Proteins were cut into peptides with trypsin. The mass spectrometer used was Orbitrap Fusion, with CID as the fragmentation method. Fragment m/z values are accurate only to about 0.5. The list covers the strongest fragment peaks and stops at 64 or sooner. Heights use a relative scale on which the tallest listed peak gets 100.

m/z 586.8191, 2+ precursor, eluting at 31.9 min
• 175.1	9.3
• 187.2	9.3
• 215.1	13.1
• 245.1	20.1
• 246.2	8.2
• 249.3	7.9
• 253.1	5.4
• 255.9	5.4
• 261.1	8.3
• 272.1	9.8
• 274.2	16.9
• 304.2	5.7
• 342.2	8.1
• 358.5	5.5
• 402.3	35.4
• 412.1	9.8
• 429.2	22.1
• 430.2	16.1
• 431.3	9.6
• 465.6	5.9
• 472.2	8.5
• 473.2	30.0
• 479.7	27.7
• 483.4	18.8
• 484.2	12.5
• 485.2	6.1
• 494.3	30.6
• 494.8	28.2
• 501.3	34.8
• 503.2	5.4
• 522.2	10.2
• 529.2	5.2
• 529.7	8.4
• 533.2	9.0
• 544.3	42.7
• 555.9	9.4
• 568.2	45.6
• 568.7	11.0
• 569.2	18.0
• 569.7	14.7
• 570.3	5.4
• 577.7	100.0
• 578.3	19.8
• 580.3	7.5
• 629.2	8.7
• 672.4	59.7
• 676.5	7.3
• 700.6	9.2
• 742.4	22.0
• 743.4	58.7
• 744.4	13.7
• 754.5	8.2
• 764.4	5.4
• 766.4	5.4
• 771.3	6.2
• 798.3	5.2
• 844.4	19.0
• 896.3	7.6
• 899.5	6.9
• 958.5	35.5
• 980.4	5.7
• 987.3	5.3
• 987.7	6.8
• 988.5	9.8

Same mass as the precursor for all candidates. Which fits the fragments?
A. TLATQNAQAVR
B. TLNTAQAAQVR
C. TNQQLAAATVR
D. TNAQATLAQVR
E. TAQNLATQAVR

The peptide is TLNTAQAAQVR (B).

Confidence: near certain, 99%
Fragment matches: precursor-H2O++ 577.7, y6 672.4, y7 743.4, y5 544.3, y9 958.5, y3 402.3, b5 501.3, y4 473.2, y9++ 479.7, y8 844.4, b5-H2O 483.4, y2 274.2, b4 430.2, y7 isotope 744.4, b2 215.1, b4-H2O 412.1, y1 175.1, a2 187.2, b6 629.2, b9 899.5, b8 771.3, b10-H2O 980.4